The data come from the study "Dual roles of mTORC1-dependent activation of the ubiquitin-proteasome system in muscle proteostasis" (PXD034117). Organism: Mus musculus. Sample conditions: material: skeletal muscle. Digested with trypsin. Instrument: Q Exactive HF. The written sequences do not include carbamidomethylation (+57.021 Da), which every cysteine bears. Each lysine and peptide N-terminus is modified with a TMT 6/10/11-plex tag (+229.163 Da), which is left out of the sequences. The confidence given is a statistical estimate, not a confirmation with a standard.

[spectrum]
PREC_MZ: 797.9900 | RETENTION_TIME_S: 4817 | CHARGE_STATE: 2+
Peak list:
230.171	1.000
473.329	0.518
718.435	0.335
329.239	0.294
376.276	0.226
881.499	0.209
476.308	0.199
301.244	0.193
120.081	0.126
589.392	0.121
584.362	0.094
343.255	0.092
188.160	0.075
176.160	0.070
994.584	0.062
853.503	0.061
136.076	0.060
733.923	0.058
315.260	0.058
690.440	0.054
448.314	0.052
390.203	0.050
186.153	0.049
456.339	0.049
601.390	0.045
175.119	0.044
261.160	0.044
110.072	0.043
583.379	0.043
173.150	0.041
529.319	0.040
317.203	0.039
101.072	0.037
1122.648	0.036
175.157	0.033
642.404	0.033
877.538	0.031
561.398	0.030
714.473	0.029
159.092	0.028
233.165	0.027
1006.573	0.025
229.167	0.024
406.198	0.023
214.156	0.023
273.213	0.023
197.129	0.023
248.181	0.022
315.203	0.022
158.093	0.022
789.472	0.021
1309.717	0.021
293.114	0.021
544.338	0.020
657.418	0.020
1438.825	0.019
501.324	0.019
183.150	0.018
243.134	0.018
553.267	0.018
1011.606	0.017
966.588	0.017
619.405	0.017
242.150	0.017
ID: VFLEYIQPK [99%]
PTMs: only the fixed ones | Precursor error: +7.4 ppm | Share of listed intensity explained: 80% | Cleavages seen: 8 of 8 | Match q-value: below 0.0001 | From protein: Ubiquitin conjugation factor E4 A (Ube4a, E9Q735) | Species: Mus musculus | Precursor neutral mass: 1593.965 Da | Order taken from the database: none
Annotated peaks:
101.072	immonium Q
120.081	immonium F
136.076	immonium Y
214.156	internal IQ-CO
230.171	whole tag
233.165	internal FL-CO
242.150	internal IQ
243.134	internal LE
261.160	internal FL
293.114	internal EY
301.244	a1
329.239	b1
376.276	y1
390.203	internal FLE
406.198	internal LEY
448.314	a2
473.329	y2
476.308	b2
553.267	internal FLEY
561.398	a3
583.379	y3-H2O
584.362	y3-NH3
589.392	b3
601.390	y3
690.440	a4
714.473	y4
718.435	b4
789.472	p-NH3 2+
853.503	a5
877.538	y5
881.499	b5
966.588	a6
994.584	b6
1006.573	y6
1122.648	b7